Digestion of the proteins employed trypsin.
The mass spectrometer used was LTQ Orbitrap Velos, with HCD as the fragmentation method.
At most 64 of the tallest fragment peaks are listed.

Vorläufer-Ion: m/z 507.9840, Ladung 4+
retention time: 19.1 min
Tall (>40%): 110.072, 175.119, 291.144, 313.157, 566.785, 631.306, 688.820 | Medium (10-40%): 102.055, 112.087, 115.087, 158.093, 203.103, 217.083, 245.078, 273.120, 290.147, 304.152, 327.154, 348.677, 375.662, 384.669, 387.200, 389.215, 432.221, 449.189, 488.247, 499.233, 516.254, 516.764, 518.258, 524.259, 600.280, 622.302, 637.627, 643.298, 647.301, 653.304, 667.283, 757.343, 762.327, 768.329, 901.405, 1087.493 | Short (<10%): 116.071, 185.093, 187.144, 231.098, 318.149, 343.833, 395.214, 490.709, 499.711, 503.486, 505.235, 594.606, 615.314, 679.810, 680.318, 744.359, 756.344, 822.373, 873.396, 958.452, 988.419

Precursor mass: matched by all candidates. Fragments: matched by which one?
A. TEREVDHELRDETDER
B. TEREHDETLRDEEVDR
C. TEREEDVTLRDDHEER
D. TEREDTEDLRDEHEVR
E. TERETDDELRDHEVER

Option B. Counting the matched b and y ions gives 8 for A, 22 for B, 8 for C, 7 for D and 7 for E.

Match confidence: very strong
Fragment assignments:
m/z 175.119: y1
m/z 290.147: y2
m/z 389.215: y3
m/z 518.258: y4
m/z 647.301: y5
m/z 762.327: y6
m/z 566.785: y9++
m/z 631.306: y10++
m/z 688.820: y11++
m/z 757.343: y12++
m/z 505.235: y12+++
m/z 600.280: y14+++
m/z 643.298: y15+++
m/z 231.098: b2
m/z 387.200: b3
m/z 653.304: b5
m/z 327.154: b5++
m/z 768.329: b6
m/z 384.669: b6++
m/z 449.189: b7++
m/z 499.711: b8++
m/z 756.344: b12++
m/z 158.093: y1-NH3
m/z 273.120: y2-NH3
m/z 901.405: y7-NH3
m/z 622.302: y10-H2O++
m/z 679.810: y11-H2O++
m/z 318.149: b5-H2O++
m/z 375.662: b6-H2O++
m/z 490.709: b8-H2O++
m/z 203.103: a2
m/z 503.486: prec-H2O++++
m/z 217.083: internal-DE-CO
m/z 245.078: internal-DE
m/z 102.055: imm E
m/z 110.072: imm H
m/z 112.087: imm R-NH3
m/z 680.318: y11-H2O++ isotope